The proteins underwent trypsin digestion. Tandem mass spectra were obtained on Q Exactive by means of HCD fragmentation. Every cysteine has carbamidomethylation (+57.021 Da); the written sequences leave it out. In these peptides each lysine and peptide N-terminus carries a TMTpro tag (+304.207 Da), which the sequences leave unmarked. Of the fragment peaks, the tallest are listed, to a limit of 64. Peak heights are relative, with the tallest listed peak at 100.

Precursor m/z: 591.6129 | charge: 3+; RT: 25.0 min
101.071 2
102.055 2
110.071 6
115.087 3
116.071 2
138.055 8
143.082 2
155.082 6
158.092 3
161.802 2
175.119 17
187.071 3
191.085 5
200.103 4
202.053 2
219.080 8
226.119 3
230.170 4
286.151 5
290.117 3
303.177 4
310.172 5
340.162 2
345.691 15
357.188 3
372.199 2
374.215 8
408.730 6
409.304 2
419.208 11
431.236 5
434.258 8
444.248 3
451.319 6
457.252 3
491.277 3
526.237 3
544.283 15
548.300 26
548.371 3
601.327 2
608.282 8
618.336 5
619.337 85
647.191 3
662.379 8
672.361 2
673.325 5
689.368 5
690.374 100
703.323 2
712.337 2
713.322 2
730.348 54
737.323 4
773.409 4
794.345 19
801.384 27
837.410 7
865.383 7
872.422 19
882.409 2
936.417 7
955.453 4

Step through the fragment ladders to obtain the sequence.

For precursor m/z 591.6129 and charge 3+: neutral mass 1771.817 Da.

y series (read from the C-terminus; start 19.018, water plus a proton):
y1 175.119: +156.101 = R
y2 303.177: +128.058 = Q
y3 374.215: +71.038 = A
y5 608.282: +234.067 = a gap (could be M(+15.99) + S, in either order)
y6 737.323: +129.041 = E
y7 794.345: +57.022 = G
y8 865.383: +71.038 = A
y9 936.417: +71.034 = A
From the final y ion to the full peptide (MH+): 836.41 = a gap (residues unknown)

b ions in order from the N-terminus, measured from a proton (1.007):
b1 434.258: +433.251 = E with the terminal +304.21
b2 491.277: +57.019 = G
b3 548.300: +57.023 = G
b4 619.337: +71.037 = A
b5 690.374: +71.037 = A
b6 837.410: +147.036 = M(+15.99)

These singly charged ions give only part of the sequence: EGGAAM[Oxidation]AAGE(234.067 Da)AQR.

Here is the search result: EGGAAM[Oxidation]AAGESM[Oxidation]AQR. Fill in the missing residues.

Gap 234.067 -> SM[Oxidation] (234.067)
The peptide's calculated mass is 1771.815 Da.

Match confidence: almost certain, 99%
Labelled peaks: 101.071 Imm-Q | 102.055 Imm-E | 115.087 int AA-CO | 143.082 int AA | 158.092 y(1)-NH3 | 175.119 y(1) | 187.071 int GE | 191.085 int AM[Oxidation]-CO | 200.103 int AQ | 219.080 int AM[Oxidation] | 286.151 y(2)-NH3 | 290.117 int AAM[Oxidation] | 303.177 y(2) | 357.188 y(3)-NH3 | 374.215 y(3) | 434.258 b(1) | 457.252 y(4)-CH4SO | 491.277 b(2) | 544.283 y(5)-CH4SO | 548.300 b(3) | 601.327 b(4)-H2O | 608.282 y(5) | 619.337 b(4) | 662.379 a(5) | 672.361 b(5)-H2O | 673.325 y(6)-CH4SO | 690.374 b(5) | 730.348 y(7)-CH4SO | 737.323 y(6) | 773.409 b(6)-CH4SO | 794.345 y(7) | 801.384 y(8)-CH4SO | 837.410 b(6) | 865.383 y(8) | 872.422 y(9)-CH4SO | 936.417 y(9)